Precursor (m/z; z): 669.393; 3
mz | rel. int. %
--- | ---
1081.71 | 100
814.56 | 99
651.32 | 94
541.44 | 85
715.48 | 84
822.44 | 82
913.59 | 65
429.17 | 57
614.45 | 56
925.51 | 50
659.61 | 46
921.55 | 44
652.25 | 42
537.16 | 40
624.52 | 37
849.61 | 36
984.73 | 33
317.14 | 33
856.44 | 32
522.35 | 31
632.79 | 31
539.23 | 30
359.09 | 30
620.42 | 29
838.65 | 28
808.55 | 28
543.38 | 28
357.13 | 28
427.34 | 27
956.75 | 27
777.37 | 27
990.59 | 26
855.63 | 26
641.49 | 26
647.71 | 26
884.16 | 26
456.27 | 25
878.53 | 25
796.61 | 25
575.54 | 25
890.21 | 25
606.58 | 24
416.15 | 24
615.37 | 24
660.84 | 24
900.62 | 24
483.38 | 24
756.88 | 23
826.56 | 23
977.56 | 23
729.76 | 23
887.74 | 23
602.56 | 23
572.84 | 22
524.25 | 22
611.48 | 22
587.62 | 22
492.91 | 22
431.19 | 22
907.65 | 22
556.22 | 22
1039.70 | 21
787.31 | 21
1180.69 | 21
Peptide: VVLQDLTGVPAVVD(cam)LAALR, tentative
Measured neutral mass: 2005.157 Da
Peak assignments:
y9(2+)	492.91
y10(2+)	541.44
y5	543.38
y6	715.48
b8-H2O	808.55
y7	814.56
b8	826.56
b18-H2O(2+) or b9-H2O	907.65
y8	913.59
b9	925.51
y9	984.73
y10	1081.71
y11	1180.69

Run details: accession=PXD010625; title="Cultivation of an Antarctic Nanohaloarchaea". Recorded for this sample: run type: fraction series; organism: Candidatus Nanohaloarchaeum antarcticus with Halorubrum lacusprofundi (enrichment co-culture); material: cells (whole cell protein extract); extract: SDS-PAGE gel slice, in-gel trypsin digest; fraction: gel slice 95-175 kDa. Protease for the digest: trypsin. The mass spectrometer used for acquisition was Orbitrap Fusion Lumos. The fragment scans are low resolution (about ±0.5 m/z).